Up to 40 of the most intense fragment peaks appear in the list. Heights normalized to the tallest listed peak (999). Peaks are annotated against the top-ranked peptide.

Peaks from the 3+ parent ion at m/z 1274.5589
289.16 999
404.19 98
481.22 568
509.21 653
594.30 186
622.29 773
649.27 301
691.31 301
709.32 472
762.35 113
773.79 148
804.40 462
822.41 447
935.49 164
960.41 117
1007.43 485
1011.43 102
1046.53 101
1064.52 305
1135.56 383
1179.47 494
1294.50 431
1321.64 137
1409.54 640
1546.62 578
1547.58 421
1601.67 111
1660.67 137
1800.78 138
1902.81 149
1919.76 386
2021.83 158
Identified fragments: y2 289.16; y3 404.19; y5 649.27; y6 762.35; y8 1007.43; y10 1179.47; y11 1294.50; y12 1409.54; y13 1546.62; y13 2+ 773.79; y16 2+ 960.41; b5 509.21; b6 622.29; b7 709.32; b8 822.41; b9 935.49; b10 1064.52; b11 1135.56; b12 1321.64; y16-NH3 1902.81; b7-H2O 691.31; b8-H2O 804.40; b10-H2O 1046.53; a5 481.22; a6 594.30
Candidates, best first:
#1 AANDHLSILEAWSYDDTPYLHDDGDNMINMDNR: likely, 70%
#2 AANDHLSILEAWSYNDTPYLHDDGDNMINMDNR isolated at M+1: unlikely, 30%
Neutral mass: 3820.655 Da

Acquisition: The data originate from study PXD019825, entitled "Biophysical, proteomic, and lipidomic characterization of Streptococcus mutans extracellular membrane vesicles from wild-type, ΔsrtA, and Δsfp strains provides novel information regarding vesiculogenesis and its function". Organism: Streptococcus mutans serotype C. Conditions of this sample: material: cytoplasmic membrane; medium: Terleckyj defined medium; genotype: srtA deletion. The digestion used trypsin. Mass spectrometer: Q Exactive HF.